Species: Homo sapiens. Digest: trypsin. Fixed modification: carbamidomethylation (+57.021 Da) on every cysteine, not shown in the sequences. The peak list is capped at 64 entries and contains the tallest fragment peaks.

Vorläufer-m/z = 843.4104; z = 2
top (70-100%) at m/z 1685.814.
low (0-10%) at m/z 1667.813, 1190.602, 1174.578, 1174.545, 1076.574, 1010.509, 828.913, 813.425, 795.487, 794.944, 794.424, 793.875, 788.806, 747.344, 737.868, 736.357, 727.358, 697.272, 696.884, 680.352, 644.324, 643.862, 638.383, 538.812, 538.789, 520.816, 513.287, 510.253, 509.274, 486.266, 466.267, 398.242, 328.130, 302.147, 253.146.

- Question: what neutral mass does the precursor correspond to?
  M = (m/z − 1.00728) × 2 = 1684.806 Da.

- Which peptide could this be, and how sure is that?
  VDSPLPSDKAPT(+79.97)PPGK [near certain, 99%]

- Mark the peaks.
  * 398.242 = y4
* 510.253 = internal-PLPSD
* 538.789 = y11-H3PO4^2
* 643.862 = y13-H3PO4^2
* 644.324 = y12^2
* 727.358 = y14-H2O^2
* 736.357 = y14^2
* 747.344 = y7
* 793.875 = y15^2
* 794.424 = parent-H3PO4^2
* 1010.509 = b10
* 1076.574 = y11-H3PO4
* 1174.545 = y11
* 1190.602 = b12-H3PO4
* 1685.814 = parent